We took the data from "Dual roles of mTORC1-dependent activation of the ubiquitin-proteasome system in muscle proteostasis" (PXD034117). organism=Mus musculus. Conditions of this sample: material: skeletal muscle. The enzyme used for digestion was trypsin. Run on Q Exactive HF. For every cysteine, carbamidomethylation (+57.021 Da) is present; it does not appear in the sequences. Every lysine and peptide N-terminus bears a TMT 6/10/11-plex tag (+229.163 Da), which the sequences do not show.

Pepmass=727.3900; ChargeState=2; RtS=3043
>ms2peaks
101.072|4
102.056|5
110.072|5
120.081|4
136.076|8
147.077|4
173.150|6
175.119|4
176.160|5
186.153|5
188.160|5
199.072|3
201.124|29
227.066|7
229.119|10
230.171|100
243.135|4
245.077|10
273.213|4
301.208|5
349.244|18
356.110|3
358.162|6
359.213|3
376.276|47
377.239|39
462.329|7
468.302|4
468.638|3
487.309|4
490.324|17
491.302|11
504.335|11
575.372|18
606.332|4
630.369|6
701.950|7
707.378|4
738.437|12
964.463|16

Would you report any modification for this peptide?
No, there is none to report.

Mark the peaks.
imm F: 120.08
intact tag: 230.17
a1: 349.24
y1: 376.28
b1: 377.24
a2: 462.33
b2: 490.32
y2: 491.30
y3: 606.33
y4: 707.38
y6: 964.46

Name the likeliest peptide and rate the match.
FLPCTDDK
Certainty: 0.90

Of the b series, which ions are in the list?
b1 and b2.

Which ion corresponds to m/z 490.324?
The peak at m/z 490.324 belongs to b2, i.e. the first 2 residues (FL), charge 1+.

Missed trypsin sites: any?
Count: 0.